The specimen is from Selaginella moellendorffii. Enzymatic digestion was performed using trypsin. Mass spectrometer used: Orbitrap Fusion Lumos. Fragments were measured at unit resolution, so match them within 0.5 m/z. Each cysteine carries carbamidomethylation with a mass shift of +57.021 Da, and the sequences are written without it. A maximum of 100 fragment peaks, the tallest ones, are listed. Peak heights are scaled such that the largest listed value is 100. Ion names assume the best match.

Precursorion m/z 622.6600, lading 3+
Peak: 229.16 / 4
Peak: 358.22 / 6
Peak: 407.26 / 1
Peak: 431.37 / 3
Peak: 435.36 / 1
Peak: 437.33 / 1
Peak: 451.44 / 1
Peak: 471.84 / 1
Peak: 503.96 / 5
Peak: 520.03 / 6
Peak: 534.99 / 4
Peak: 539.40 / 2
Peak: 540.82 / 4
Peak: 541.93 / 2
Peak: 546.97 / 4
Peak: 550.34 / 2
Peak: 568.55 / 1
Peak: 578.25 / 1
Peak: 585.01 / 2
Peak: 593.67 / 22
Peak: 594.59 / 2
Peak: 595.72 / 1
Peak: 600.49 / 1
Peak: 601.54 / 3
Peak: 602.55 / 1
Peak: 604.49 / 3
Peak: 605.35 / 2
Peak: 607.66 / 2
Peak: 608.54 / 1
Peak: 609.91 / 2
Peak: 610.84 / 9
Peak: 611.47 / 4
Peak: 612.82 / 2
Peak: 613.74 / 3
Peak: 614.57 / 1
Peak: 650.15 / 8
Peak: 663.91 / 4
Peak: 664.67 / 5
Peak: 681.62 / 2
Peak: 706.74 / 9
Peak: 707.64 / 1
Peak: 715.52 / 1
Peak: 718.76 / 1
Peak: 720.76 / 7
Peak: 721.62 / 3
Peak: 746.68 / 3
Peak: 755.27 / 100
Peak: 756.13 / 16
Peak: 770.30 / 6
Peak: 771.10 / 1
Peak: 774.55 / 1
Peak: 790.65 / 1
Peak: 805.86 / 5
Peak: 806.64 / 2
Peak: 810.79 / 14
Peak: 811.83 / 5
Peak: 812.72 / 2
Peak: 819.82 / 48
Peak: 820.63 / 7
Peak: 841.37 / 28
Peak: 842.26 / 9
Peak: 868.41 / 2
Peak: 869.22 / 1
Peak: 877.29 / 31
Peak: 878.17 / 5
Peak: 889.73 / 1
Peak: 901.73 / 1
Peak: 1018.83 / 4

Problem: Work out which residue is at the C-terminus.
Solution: R (arginine).

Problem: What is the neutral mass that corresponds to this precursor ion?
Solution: With 1.00728 as the proton mass, (m/z − 1.00728) × 3 = 1864.958 Da.

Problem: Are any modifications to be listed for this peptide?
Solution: No, none to report.

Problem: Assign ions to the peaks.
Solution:
mz,ion
755.27,y12²⁺
819.82,y13²⁺
877.29,y14²⁺
593.67,y9²⁺
810.79,y13-H2O²⁺ or y13-NH3²⁺
706.74,y11²⁺
520.03,y8²⁺
229.16,b2
431.37,y3
601.54,y5
602.55,y5 isotope

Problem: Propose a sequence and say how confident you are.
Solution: {"LDEPLLFHWNGIQQR": "secure"}

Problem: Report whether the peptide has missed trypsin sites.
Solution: Count: 0.